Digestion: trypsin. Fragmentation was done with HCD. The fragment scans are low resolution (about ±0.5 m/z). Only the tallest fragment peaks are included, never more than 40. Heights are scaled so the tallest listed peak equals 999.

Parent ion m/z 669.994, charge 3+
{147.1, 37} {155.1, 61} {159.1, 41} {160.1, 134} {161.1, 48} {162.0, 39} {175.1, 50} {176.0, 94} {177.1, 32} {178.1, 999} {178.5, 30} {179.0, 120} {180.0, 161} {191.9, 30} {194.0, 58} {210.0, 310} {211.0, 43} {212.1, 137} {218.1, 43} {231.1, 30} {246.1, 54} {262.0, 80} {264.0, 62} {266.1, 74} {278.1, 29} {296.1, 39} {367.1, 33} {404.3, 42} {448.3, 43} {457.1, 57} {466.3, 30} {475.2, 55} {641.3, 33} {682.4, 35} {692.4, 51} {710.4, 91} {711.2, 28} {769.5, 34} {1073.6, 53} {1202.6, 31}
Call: EEVRPVPQGSC[Carbamidomethyl]QSELHR
Chance of being right: 0.90
Mods: carbamidomethylation on C11; Formula: C82H134N28O29S; Theoretical neutral mass: 2006.9592 Da; Intensity explained: 17%; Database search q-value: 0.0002
Ion assignments: 180.0 b3++; 710.4 b6; 1073.6 y9; 692.4 b6-H2O; 175.1 y1; 404.3 b7++; 682.4 a6; 769.5 y6; 231.1 a2; 711.2 b6 13C